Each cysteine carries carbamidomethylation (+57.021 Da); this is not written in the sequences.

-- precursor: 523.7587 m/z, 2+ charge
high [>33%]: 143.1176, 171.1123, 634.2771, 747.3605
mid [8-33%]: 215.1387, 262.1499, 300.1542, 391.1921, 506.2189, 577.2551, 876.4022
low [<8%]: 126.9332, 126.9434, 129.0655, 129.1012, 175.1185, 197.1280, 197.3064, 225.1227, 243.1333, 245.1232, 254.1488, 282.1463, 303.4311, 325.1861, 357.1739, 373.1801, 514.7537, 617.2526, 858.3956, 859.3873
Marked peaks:
129.0655  GA internal
143.1176  a2
171.1123  b2
175.1185  y1
215.1387  LE-CO internal
225.1227  LE-H2O internal
243.1333  LE internal
245.1232  y2-NH3
262.1499  y2
282.1463  b3-H2O
300.1542  b3
357.1739  LGAD internal
373.1801  y3-H2O
391.1921  y3
506.2189  y4
514.7537  precursor-H2O 2+
577.2551  y5
617.2526  y6-NH3
634.2771  y6
747.3605  y7
858.3956  y8-H2O
876.4022  y8
Putative IDs:
  GLELGADESR, 99%
Elemental formula: C42H71N13O18; Calculated monoisotopic mass: 1045.5040 Da; Share of listed intensity explained: 95%; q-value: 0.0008; Residues whose order the peaks leave open: G1-L2

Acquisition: Digestion enzyme: trypsin. MS2 fragmentation method: HCD.